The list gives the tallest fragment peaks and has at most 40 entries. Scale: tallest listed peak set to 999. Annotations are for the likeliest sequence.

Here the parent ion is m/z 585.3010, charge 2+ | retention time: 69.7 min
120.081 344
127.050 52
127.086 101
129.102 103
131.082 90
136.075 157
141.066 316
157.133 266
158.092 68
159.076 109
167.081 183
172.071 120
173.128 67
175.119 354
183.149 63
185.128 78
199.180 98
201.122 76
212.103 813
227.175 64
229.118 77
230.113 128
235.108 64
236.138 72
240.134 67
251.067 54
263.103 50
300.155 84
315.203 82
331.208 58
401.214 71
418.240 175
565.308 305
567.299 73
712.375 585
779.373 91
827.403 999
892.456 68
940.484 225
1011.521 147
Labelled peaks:
y_1: 175.119
y_3: 331.208
y_4: 418.240
y_5: 565.308
y_6: 712.375
y_7: 827.403
y_8: 940.484
y_9: 1011.521
b_2: 159.076
b_3: 230.113
y_1-NH3: 158.092
y_4-NH3: 401.214
b_2-H2O: 141.066
b_3-H2O: 212.103
a_2: 131.082
internal AI-CO: 157.133
internal AI: 185.128
internal ID-CO: 201.122
internal ID: 229.118
internal FS: 235.108
internal DF: 263.103
internal AID: 300.155
imm(F): 120.081
Best hit: GTAIDFFSGVR 99%
Modified residues: none | Elemental formula: C53H80N14O16 | Calculated monoisotopic mass: 1168.5877 Da | Precursor error: -0.2 ppm | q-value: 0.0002 | Species: Salpingoeca rosetta | Neutral mass: 1168.587 Da | Stretches of unproven order: G1-T2, G9-V10

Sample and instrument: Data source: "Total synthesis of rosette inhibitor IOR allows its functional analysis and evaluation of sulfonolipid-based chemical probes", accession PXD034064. The study examines the function and protein binding partners of the bacterial sulfonolipid IOR-1A, an inhibitor of rosette formation in the choanoflagellate Salpingoeca rosetta. Synthetic photoaffinity IOR probes were applied to live cells or lysates of S. rosetta and of the bacteria Algoriphagus machipongonensis and Echinicola pacifica. After UV crosslinking, probe-bound proteins were enriched and identified by chemical proteomics. The peptides result from digestion with trypsin.